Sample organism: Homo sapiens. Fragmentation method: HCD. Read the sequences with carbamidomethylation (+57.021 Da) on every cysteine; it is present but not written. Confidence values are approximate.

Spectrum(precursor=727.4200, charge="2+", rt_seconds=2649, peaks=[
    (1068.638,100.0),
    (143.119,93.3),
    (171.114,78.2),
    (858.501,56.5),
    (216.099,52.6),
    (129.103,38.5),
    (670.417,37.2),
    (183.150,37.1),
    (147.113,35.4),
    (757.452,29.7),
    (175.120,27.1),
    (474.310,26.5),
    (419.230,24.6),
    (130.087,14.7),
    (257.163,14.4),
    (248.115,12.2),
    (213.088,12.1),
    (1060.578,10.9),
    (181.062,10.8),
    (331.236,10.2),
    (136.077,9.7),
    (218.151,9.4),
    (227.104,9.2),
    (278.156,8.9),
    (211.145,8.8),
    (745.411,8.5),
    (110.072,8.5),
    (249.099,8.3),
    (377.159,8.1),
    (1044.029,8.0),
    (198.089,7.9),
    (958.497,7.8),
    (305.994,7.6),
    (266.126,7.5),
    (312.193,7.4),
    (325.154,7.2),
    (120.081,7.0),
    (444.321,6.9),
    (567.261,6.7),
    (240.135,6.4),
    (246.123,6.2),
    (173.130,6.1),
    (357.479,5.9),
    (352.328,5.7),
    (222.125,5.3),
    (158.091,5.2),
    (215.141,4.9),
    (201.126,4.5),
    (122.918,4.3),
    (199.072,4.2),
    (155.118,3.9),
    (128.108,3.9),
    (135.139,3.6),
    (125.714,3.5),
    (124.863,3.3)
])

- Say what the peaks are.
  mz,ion
147.113,y1
218.151,y2
331.236,y3
444.321,y4
670.417,y6
757.452,y7
858.501,y8
1068.638,y10
171.114,b2
129.103,y1-H2O
130.087,y1-NH3
201.126,y2-NH3
240.135,b3-H2O
143.119,a2
183.150,internal PI-CO
198.089,internal SQ-H2O
211.145,internal PI
215.141,internal IT
216.099,internal SQ
227.104,internal PE
312.193,internal PIT

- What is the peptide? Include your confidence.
  1. AVSQPITSPEILAK (confident, 99%)

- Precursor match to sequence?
  m/z calculated: 727.4167. Resulting error: +4.6 ppm.

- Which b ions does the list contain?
  b2.

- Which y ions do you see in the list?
  y1, y2, y3, y4, y6, y7, y8 and y10.